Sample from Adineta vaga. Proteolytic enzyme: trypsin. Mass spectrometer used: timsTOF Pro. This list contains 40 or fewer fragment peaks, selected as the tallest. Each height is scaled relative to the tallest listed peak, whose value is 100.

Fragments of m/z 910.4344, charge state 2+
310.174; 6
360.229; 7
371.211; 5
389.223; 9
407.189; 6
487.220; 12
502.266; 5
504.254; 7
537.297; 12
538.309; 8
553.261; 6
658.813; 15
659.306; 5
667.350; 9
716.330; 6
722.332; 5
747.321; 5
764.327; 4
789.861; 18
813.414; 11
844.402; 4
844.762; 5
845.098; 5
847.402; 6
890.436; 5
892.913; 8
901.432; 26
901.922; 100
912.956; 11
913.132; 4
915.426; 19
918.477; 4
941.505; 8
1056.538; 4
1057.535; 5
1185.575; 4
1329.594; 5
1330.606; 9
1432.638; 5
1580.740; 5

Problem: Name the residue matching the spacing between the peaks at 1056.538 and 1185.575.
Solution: The residue mass of glutamate (E) is 129.043, which matches the gap of 129.037.

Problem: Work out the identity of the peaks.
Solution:
310.174  y2
371.211  b3-H2O
389.223  b3
407.189  y3-NH3
487.220  b4-NH3
504.254  b4
537.297  y4
658.813  y10++
716.330  y11++
747.321  b12-NH3++
764.327  b6
789.861  y12++
813.414  y6
901.432  prec-H2O++
901.922  prec-NH3++
941.505  y7
1056.538  y8
1057.535  y8 13C
1185.575  y9

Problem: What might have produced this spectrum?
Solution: QIFDMEDKFELNYK
Confidence in the match: 0.99
Likely also present: VFLMGEEVAQYDGAYK (2+), giving b3 360.229, y5 553.261, y8 915.426, y12 1329.594